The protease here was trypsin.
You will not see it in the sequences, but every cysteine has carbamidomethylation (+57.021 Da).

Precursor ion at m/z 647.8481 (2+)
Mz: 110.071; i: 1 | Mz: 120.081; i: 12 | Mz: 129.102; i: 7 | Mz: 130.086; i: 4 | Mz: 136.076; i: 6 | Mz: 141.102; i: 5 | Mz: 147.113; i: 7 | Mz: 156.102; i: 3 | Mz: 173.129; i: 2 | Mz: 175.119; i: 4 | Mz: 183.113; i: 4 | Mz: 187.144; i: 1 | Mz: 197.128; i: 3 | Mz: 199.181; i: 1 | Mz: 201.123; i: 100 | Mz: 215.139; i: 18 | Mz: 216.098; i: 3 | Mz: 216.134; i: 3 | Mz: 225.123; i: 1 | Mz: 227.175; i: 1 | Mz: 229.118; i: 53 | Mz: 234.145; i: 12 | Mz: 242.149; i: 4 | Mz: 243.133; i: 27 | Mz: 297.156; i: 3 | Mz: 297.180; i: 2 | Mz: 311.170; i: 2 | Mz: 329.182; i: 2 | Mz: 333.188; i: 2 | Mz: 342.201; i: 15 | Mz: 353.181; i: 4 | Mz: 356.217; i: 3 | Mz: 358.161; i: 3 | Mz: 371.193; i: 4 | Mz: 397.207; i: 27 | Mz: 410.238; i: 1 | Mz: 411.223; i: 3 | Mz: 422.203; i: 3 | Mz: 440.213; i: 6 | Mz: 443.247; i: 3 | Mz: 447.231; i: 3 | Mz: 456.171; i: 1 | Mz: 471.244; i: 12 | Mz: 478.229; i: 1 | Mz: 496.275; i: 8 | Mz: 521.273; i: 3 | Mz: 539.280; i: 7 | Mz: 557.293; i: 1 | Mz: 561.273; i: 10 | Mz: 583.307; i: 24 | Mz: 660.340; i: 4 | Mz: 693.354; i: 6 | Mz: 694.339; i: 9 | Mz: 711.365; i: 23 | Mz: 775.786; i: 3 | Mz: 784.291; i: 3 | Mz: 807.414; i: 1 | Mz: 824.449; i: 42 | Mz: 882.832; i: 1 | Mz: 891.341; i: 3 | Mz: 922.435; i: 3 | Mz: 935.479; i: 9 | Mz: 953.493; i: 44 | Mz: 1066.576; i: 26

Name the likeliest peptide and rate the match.
DIIEIQSVYSK, probability 99%

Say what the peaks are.
129.10 [y1-H2O]; 130.09 [y1-NH3]; 136.08 [imm Y]; 147.11 [y1]; 199.18 [int II-CO]; 201.12 [a2]; 215.14 [int IE-CO]; 216.10 [int QS]; 216.13 [y2-H2O]; 225.12 [int IE-H2O]; 227.18 [int II]; 229.12 [b2]; 234.15 [y2]; 242.15 [int IQ]; 243.13 [int IE]; 311.17 [int IQS-H2O]; 329.18 [int IQS]; 342.20 [b3]; 353.18 [int EIQ-H2O]; 356.22 [int IIE]; 371.19 [int EIQ]; 397.21 [y3]; 443.25 [a4]; 471.24 [b4]; 478.23 [int QSVY]; 496.28 [y4]; 583.31 [y5]; 693.35 [y6-H2O]; 694.34 [y6-NH3]; 711.37 [y6]; 824.45 [y7]; 935.48 [y8-H2O]; 953.49 [y8]; 1066.58 [y9]

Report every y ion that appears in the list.
y1, y2, y3, y4, y5, y6, y7, y8 and y9.

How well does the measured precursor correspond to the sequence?
We calculate m/z 647.8481, so the error is 0.0 ppm.